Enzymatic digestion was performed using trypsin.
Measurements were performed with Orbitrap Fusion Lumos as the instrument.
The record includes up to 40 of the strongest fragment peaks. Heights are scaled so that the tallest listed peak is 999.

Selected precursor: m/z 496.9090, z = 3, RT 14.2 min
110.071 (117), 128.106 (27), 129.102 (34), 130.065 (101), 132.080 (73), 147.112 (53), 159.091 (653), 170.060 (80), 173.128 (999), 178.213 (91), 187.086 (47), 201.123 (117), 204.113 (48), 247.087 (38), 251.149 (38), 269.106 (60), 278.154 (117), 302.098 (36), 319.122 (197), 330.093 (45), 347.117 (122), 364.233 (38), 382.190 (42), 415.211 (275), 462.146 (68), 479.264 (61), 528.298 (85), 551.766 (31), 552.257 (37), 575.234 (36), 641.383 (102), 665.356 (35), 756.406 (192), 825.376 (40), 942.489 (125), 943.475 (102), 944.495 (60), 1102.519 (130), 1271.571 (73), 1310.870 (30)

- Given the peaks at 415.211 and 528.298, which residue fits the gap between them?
  A residue mass of 113.084, that of leucine or isoleucine (L/I), matches the observed gap of 113.087.

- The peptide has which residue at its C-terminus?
  Lysine (K).

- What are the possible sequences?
  SLWC(cam)WDLLHMK
Probability: 0.99

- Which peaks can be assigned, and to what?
  110.071 (immonium H); 129.102 (y1-H2O); 147.112 (y1); 159.091 (immonium W); 173.128 (a2); 201.123 (b2); 251.149 (internal LH); 269.106 (internal HM); 278.154 (y2); 319.122 (internal WC(cam)-CO); 347.117 (internal WC(cam)); 364.233 (internal LLH); 382.190 (internal LHM); 415.211 (y3); 462.146 (internal C(cam)WD); 479.264 (internal DLLH); 528.298 (y4); 551.766 (y8^2); 641.383 (y5); 756.406 (y6); 942.489 (y7); 1102.519 (y8); 1271.571 (y9-NH3)

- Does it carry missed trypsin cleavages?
  There are none.

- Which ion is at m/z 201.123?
  The ion observed at m/z 201.123 is b2. It represents the first 2 residues (SL), charge 1+.